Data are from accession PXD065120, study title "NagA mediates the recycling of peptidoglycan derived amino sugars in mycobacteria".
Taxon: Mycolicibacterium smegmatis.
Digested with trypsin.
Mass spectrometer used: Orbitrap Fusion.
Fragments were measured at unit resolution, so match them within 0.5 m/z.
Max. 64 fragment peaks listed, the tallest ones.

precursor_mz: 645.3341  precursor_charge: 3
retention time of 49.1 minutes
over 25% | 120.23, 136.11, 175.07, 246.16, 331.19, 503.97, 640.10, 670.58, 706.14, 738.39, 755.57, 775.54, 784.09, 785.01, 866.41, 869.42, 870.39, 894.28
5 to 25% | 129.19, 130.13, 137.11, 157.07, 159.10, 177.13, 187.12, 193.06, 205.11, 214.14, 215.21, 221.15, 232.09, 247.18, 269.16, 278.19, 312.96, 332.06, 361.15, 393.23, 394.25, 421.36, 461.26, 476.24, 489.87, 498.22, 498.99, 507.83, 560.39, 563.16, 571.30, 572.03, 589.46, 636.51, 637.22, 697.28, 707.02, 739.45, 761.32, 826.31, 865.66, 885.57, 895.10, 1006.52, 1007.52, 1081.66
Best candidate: FGYGVATIEQHVSVDRR
Chance of being right: 99%
Modified residues: none | Chemical formula: C85H132N26O26 | Calculated mass: 1932.9806 Da | Precursor mass error: -0.1 ppm | Bonds covered: 10 of 16 | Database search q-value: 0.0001 | Protein match: Enhanced intracellular survival protein (MSMEG_3513, A0QY29) | Protein positions: 129-145 | Residues the ladder does not order: T7-I8, Q10-D15
What each peak is: Imm-F (120.23), Imm-Y (136.11), y1-H2O (157.07), y1 (175.07), a2 (177.13), b2-H2O (187.12), b2 (205.11), y2 (331.19), y8^2+ (498.99), y13^3+ (503.97), y9^2+ (563.16), y11^2+ (670.58), y12^2+ (706.14), y13^2+ (755.57), y14^2+ (784.09), y15^2+ (865.66), y16^2+ (894.28)